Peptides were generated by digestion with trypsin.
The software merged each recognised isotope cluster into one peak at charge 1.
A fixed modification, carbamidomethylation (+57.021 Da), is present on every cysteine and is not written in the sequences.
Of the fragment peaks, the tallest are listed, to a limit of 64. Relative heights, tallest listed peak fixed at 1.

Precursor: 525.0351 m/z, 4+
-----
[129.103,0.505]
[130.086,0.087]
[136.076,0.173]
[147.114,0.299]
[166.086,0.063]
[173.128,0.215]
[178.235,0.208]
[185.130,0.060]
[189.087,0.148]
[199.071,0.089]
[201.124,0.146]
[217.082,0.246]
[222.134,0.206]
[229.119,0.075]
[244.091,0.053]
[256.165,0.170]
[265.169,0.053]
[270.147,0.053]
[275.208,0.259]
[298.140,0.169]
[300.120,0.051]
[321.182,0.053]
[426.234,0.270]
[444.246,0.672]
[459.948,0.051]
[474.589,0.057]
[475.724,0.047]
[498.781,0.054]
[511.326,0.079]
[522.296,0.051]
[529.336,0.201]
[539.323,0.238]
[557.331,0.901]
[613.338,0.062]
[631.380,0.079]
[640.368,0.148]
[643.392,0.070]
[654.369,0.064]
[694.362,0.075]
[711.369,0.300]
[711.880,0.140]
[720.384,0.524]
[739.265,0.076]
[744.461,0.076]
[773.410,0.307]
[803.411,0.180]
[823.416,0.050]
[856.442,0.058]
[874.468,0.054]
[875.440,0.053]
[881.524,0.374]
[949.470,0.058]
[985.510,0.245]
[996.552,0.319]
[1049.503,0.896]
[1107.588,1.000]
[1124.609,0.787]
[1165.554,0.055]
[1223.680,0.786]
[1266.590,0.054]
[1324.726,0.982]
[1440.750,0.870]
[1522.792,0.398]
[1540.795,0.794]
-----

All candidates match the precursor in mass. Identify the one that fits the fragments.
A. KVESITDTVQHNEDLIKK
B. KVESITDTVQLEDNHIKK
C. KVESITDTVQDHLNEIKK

The answer is C. Matched ions (b and y): 13 for A, 13 for B and 16 for C.

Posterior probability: 99%
Peak annotations:
147.114 y1
275.208 y2
631.380 y5
744.461 y6
881.524 y7
996.552 y8
498.781 y8^2
1124.609 y9
1223.680 y10
1324.726 y11
720.384 y12^2
1540.795 y13
444.246 b4
557.331 b5
773.410 b7
874.468 b8
129.103 y1-H2O
130.086 y1-NH3
1107.588 y9-NH3
711.369 y12-H2O^2
1522.792 y13-H2O
426.234 b4-H2O
539.323 b5-H2O
640.368 b6-H2O
321.182 b6-NH3^2
856.442 b8-H2O
529.336 a5
173.128 int. SI-CO
189.087 int. ES-CO
199.071 int. ES-H2O
201.124 int. SI
217.082 int. ES
229.119 int. VE
244.091 int. QD